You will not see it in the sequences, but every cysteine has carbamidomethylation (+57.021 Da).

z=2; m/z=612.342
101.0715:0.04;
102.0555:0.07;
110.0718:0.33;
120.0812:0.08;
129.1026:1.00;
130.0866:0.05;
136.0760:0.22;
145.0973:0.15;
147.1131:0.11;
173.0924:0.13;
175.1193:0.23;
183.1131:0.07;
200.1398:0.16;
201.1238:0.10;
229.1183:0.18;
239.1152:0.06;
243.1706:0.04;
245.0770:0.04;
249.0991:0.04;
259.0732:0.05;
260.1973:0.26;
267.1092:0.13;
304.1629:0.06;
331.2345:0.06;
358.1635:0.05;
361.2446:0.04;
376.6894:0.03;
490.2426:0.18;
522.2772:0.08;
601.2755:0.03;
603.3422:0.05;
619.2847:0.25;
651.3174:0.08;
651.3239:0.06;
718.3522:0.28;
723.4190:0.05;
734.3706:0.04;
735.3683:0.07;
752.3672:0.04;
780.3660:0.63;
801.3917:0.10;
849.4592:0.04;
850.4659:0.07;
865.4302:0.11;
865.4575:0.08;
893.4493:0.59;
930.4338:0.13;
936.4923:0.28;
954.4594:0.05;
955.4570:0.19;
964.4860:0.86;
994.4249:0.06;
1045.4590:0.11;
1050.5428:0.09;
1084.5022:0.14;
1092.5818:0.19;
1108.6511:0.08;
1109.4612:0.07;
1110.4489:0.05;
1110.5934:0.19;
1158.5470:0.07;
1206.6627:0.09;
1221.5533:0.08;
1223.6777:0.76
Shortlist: {"DRLHEELAKL": 0.98}
Mods: none
Calculated mass: 1222.6670 Da
Matched intensity: 44%
Bond coverage: 7 of 9
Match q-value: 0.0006
Observed mass: 1222.669 Da
Stretches of unproven order: R2-H4
Labelled peaks: {"102.0555": "E immonium", "110.0718": "H immonium", "243.1706": "y2-17", "260.1973": "y2", "331.2345": "y3", "522.2772": "b4", "603.3422": "parent-18(2+)", "651.3239": "b5", "752.3672": "a6", "780.3660": "b6", "865.4575": "a7", "893.4493": "b7", "936.4923": "a8", "964.4860": "b8", "1092.5818": "b9", "1108.6511": "y9", "1223.6777": "parent"}

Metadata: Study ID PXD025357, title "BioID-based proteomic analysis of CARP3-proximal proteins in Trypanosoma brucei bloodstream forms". The sample originates from Trypanosoma brucei. Sample conditions: material: cells; time: bloodstream form. Peptides were produced with trypsin as the protease. Measured on Q Exactive. These are deconvoluted peaks, so an ion of higher charge, the precursor included, can appear at its 1+ m/z.